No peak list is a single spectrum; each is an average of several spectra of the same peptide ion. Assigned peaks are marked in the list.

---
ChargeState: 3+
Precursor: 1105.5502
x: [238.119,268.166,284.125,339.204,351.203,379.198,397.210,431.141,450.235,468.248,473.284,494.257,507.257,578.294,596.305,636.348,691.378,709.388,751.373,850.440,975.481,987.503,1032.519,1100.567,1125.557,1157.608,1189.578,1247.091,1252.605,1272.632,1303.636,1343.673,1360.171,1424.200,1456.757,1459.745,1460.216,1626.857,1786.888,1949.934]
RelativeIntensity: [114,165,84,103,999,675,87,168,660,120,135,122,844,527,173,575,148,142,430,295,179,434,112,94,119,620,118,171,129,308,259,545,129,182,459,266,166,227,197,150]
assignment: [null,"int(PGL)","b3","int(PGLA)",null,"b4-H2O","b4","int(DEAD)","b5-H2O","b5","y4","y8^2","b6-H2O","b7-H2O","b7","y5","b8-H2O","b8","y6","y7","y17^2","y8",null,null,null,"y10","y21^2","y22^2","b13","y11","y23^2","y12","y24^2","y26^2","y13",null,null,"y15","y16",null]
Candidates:
1) EPGLAGAILDEADIYC(cam)GIIADGLHVDYANIR | 99%
Mods: carbamidomethylation on C16
Calculated mass: 3313.6289 Da
Matched intensity: 82%
Bonds covered: 20 of 30
From protein: N-acetylglucosamine-6-phosphate deacetylase (nagA, P0AF18)
Position in protein: 228-258
Order taken from the database: E1-G3, G6-A7, E11-D13, G17-I18, G22-L23, A28-R31

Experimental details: Sample: Escherichia coli. Fragmentation by HCD.